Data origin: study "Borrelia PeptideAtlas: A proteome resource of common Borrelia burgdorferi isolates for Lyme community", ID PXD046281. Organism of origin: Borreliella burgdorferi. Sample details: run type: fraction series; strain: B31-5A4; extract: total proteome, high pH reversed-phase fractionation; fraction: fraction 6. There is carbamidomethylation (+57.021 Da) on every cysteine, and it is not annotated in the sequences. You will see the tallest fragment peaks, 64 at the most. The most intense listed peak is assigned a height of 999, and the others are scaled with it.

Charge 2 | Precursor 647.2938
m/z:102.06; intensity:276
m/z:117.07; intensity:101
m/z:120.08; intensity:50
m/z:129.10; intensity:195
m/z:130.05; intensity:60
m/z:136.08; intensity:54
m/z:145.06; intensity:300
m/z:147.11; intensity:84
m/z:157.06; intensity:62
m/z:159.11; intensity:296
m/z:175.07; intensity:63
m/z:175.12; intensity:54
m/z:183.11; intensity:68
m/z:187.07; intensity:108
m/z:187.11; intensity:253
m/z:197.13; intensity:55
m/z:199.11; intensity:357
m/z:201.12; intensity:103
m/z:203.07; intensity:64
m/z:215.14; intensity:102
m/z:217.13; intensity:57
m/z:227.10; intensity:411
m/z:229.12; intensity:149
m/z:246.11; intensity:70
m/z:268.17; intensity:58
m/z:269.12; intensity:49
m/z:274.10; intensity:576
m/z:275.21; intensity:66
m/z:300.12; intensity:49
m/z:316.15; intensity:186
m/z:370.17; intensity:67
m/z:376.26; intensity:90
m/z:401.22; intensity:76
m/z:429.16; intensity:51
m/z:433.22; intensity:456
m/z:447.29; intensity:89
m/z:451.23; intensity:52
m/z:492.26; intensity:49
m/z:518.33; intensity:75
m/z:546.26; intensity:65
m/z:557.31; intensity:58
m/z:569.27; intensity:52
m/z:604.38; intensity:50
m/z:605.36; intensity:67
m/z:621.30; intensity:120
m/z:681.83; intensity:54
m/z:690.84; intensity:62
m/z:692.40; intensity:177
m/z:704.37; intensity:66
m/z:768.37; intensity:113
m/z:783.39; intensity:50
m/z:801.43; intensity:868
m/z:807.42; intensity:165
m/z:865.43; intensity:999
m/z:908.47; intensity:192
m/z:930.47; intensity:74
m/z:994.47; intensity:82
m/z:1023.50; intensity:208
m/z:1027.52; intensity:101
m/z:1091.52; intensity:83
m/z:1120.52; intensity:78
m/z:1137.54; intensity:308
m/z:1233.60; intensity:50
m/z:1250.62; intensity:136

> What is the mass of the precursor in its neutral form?
1292.573 Da; that is (m/z − 1.00728) times 2.

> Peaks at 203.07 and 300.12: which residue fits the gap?
For a gap of 97.05, the match is proline (P), with residue mass 97.05.

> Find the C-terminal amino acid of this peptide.
Arginine, symbol R.

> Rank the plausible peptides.
1. SDPEPFEM[+15.9949]VAR | 99%

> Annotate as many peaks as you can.
102.06 -> Imm-E, 120.08 -> Imm-F, 175.07 -> a2, 175.12 -> y1, 203.07 -> b2, 300.12 -> b3, 401.22 -> y7-CH4SO++, 429.16 -> b4, 433.22 -> y7++, 492.26 -> y4, 546.26 -> y9++, 557.31 -> y5-CH4SO, 621.30 -> y5, 704.37 -> y6-CH4SO, 768.37 -> y6, 801.43 -> y7-CH4SO, 865.43 -> y7, 930.47 -> y8-CH4SO, 994.47 -> y8, 1027.52 -> y9-CH4SO, 1091.52 -> y9

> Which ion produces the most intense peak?
Assignment for m/z 865.43: y7, i.e. the last 7 residues (PFEMVAR), charge 1+.

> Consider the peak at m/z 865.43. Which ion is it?
That's y7 at m/z 865.43, in other words the last 7 residues (PFEMVAR), charge 1+.

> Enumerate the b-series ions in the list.
b2, b3 and b4.

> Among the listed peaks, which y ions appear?
y1, y4, y5, y6, y7, y8 and y9.